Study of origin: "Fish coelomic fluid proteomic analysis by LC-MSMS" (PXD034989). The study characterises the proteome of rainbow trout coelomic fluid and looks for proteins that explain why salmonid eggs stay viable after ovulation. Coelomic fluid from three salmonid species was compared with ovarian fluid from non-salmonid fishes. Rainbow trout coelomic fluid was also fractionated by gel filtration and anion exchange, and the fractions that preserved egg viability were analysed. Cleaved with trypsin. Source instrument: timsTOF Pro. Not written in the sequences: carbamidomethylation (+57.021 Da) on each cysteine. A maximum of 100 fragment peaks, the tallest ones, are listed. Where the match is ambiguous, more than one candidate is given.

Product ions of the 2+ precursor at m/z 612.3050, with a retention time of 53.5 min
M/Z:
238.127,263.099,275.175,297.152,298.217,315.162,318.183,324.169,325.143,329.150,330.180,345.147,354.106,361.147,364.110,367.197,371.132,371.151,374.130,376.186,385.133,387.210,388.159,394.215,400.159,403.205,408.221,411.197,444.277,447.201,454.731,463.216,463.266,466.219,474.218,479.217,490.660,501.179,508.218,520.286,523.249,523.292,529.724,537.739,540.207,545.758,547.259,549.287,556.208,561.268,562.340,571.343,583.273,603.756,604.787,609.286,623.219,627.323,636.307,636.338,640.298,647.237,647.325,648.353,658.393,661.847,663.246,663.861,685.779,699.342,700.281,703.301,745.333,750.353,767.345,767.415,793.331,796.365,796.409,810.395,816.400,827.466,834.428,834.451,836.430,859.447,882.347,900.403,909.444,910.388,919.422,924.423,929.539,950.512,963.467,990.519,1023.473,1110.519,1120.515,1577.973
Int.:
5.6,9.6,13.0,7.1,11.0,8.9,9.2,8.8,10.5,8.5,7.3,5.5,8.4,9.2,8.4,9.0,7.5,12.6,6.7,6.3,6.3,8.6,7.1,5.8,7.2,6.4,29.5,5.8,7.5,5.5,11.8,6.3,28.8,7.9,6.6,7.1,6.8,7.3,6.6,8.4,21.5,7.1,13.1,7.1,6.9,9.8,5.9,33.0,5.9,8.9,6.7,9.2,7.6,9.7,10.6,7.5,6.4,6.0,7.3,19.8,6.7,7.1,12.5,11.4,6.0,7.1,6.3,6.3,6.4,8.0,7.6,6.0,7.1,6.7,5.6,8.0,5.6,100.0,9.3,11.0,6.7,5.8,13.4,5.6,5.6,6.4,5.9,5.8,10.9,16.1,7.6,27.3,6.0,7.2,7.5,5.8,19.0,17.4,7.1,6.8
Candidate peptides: {"LSNLCIDFNK": "almost certain, 99%"}
Modified residues: only the fixed ones
Cleavages seen: 8 of 9
Neutral mass: 1222.595 Da
Order not fixed by the main ion series: N9-K10
Peaks accounted for: 297.152 b3-H2O; 315.162 b3; 376.186 int IDF; 408.221 y3; 523.249 y4; 547.259 y9-NH3++; 636.338 y5; 796.365 y6; 816.400 b7; 909.444 y7; 963.467 b8; 1023.473 y8; 1110.519 y9